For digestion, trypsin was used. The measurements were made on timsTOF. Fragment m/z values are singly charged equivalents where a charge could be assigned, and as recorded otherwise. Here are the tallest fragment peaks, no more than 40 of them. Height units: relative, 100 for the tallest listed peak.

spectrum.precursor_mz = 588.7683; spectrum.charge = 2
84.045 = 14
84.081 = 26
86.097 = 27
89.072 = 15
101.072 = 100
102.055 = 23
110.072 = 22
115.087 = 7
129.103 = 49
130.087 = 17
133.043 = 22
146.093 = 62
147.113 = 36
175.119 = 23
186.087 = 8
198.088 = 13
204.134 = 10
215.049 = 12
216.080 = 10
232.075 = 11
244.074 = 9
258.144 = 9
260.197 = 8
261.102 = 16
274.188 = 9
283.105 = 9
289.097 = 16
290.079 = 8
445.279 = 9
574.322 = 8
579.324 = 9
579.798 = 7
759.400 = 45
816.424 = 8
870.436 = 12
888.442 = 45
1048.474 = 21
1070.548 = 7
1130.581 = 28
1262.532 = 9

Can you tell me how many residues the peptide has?
Number of residues: 10.

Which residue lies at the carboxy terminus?
K, lysine.

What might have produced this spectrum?
(+57.02)-AC(+57.02)EGQENAIK [0.85]

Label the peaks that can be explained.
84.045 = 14 E-H2O immonium
84.081 = 26 K-NH3 immonium
86.097 = 27 L/I immonium
89.072 = 15 ?
101.072 = 100 a1
102.055 = 23 E immonium
110.072 = 22 ?
115.087 = 7 ?
129.103 = 49 y1-H2O
130.087 = 17 y1-NH3
133.043 = 22 C(cam) immonium
146.093 = 62 ?
147.113 = 36 y1
175.119 = 23 ?
186.087 = 8 GQ internal
198.088 = 13 ?
204.134 = 10 ?
215.049 = 12 ?
216.080 = 10 ?
232.075 = 11 ?
244.074 = 9 ?
258.144 = 9 ?
260.197 = 8 y2
261.102 = 16 a2
274.188 = 9 ?
283.105 = 9 ?
289.097 = 16 b2
290.079 = 8 C(+57.02)E internal
445.279 = 9 y4
574.322 = 8 y5
579.324 = 9 ?
579.798 = 7 ?
759.400 = 45 y7
816.424 = 8 ?
870.436 = 12 y8-H2O
888.442 = 45 y8
1048.474 = 21 y9
1070.548 = 7 ?
1130.581 = 28 ?
1262.532 = 9 ?

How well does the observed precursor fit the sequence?
Calculated m/z 588.7693 implies an error of -1.7 ppm.

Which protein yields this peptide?
Neuroendocrine convertase 1 (Pcsk1, P63239), residues 493 to 502.